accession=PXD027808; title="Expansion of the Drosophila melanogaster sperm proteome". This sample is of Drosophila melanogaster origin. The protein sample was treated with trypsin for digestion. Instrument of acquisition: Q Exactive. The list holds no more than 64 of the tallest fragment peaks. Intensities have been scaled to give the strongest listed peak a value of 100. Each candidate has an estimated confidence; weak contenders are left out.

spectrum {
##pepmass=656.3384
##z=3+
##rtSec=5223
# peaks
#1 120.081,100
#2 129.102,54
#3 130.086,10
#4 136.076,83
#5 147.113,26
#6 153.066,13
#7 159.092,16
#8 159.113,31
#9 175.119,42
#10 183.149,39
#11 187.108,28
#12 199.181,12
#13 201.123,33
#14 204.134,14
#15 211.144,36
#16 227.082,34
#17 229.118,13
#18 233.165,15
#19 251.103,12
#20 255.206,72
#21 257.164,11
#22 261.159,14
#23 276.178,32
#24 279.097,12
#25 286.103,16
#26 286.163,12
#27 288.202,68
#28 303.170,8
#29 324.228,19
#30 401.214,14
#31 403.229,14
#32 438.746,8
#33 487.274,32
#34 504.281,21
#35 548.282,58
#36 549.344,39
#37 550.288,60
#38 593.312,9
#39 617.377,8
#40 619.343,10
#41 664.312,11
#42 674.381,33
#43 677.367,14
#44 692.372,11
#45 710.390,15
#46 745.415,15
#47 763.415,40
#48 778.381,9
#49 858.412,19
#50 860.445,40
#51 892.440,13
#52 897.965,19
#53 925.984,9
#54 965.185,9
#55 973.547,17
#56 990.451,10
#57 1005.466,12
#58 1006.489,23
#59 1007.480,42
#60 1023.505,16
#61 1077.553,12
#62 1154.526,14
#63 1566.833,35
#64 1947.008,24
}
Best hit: SVLSLEDTVYDAGLTDLR (very high, 99%)
Modifications: none; Chemical formula: C85H139N21O32; Theoretical neutral mass: 1965.9895 Da; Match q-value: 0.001; Neutral mass: 1965.993 Da
Marked peaks:
| m/z | ion |
|---|---|
| 175.12 | y1 |
| 288.20 | y2 |
| 403.23 | y3 |
| 504.28 | y4 |
| 674.38 | y6 |
| 745.42 | y7 |
| 860.45 | y8 |
| 1023.51 | y9 |
| 187.11 | b2 |
| 1006.49 | y9-17 |
| 159.11 | a2 |
| 136.08 | immonium Y |